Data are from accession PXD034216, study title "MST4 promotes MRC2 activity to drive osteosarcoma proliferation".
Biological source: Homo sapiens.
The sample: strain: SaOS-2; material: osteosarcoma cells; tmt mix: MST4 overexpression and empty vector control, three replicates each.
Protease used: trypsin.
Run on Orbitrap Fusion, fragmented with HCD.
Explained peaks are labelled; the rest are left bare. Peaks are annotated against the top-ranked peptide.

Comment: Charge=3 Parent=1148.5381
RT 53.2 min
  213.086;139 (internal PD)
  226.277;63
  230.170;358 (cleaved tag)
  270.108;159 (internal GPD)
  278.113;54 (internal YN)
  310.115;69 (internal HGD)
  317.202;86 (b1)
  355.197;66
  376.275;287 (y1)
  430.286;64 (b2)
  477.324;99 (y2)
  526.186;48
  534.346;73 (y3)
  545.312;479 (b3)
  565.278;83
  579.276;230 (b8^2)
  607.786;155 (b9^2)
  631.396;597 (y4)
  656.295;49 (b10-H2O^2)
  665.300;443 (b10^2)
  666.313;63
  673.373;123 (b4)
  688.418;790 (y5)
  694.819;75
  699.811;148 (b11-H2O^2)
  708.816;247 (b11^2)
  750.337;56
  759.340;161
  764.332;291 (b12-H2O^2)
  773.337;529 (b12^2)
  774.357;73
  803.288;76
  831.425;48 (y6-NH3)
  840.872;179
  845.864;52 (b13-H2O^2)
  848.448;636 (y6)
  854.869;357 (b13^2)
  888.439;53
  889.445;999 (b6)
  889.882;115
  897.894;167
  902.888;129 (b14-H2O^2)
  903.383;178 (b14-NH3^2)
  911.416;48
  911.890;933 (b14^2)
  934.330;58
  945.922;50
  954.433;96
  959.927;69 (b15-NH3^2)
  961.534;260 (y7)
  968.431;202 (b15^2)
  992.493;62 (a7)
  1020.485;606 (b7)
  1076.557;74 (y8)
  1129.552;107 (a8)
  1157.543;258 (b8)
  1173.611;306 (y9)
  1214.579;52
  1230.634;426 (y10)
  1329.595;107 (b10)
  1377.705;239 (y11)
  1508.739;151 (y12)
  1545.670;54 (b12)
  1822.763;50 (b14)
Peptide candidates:
- (tmt)-SLDQTDMHGDSEYNIMFGPDIC(cam)GPGTK(tmt) [99%]
Modified residues: a TMT 6/10/11-plex tag on the N-terminus, carbamidomethylation on C22 and a TMT 6/10/11-plex tag on K27 | Elemental formula: C141[13C]8H229N35[15N]2O50S3 | Mass error: +1.1 ppm | Matched intensity: 88% | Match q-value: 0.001 | Protein: Calreticulin (CALR, P27797) | Organism: Homo sapiens | Peptide ends: one end was not made by the enzyme